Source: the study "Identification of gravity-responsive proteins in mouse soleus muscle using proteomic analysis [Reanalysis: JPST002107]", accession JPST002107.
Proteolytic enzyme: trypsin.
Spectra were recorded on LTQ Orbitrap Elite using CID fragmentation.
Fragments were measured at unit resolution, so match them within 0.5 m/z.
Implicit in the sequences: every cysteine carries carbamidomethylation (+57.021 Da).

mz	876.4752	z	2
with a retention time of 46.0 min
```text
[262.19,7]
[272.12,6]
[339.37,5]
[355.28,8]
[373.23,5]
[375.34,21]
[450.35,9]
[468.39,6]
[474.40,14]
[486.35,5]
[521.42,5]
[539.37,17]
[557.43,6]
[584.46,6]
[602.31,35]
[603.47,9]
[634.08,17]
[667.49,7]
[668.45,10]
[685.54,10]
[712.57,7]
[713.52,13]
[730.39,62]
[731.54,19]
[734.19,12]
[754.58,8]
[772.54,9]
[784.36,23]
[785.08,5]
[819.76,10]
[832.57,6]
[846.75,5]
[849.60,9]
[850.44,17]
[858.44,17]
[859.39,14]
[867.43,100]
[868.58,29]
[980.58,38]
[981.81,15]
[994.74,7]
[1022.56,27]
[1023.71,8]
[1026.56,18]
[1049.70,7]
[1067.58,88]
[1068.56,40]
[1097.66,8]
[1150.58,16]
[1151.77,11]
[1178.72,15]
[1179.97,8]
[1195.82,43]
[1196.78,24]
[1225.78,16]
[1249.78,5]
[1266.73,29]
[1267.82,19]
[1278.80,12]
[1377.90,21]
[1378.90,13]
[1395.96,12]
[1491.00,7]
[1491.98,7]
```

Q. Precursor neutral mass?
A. Result 1750.936 Da; calc: (m/z − 1.00728) × 2.

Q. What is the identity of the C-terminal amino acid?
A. It is arginine (R).

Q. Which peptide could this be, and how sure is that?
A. LATAEAQSLHQQVLSR [0.99]

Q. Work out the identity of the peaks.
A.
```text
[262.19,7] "y2"
[272.12,6] "n/a"
[339.37,5] "b4-H2O"
[355.28,8] "n/a"
[373.23,5] "n/a"
[375.34,21] "y3"
[450.35,9] "n/a"
[468.39,6] "b5-H2O"
[474.40,14] "y4"
[486.35,5] "b5"
[521.42,5] "n/a"
[539.37,17] "b6-H2O"
[557.43,6] "b6"
[584.46,6] "y5-H2O"
[602.31,35] "y5"
[603.47,9] "y5 M+1"
[634.08,17] "y11++"
[667.49,7] "b7-H2O"
[668.45,10] "b7-NH3"
[685.54,10] "b7"
[712.57,7] "n/a"
[713.52,13] "n/a"
[730.39,62] "y6"
[731.54,19] "y6 M+1"
[734.19,12] "y13++"
[754.58,8] "n/a"
[772.54,9] "b8"
[784.36,23] "y14++"
[785.08,5] "n/a"
[819.76,10] "n/a"
[832.57,6] "n/a"
[846.75,5] "n/a"
[849.60,9] "n/a"
[850.44,17] "y7-NH3"
[858.44,17] "n/a"
[859.39,14] "n/a"
[867.43,100] "n/a"
[868.58,29] "n/a"
[980.58,38] "y8"
[981.81,15] "n/a"
[994.74,7] "n/a"
[1022.56,27] "b10"
[1023.71,8] "b10 M+1"
[1026.56,18] "n/a"
[1049.70,7] "y9-H2O"
[1067.58,88] "y9"
[1068.56,40] "y9 M+1"
[1097.66,8] "n/a"
[1150.58,16] "b11"
[1151.77,11] "b11 M+1"
[1178.72,15] "y10-NH3"
[1179.97,8] "n/a"
[1195.82,43] "y10"
[1196.78,24] "y10 M+1"
[1225.78,16] "n/a"
[1249.78,5] "y11-NH3"
[1266.73,29] "y11"
[1267.82,19] "y11 M+1"
[1278.80,12] "b12"
[1377.90,21] "n/a"
[1378.90,13] "n/a"
[1395.96,12] "n/a"
[1491.00,7] "b14"
[1491.98,7] "b14 M+1"
```

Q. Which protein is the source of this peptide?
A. Xin actin-binding repeat-containing protein 1 (Xirp1, O70373), residues 1064 to 1079.

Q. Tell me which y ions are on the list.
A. y2, y3, y4, y5, y6, y8, y9, y10, y11, y13 and y14.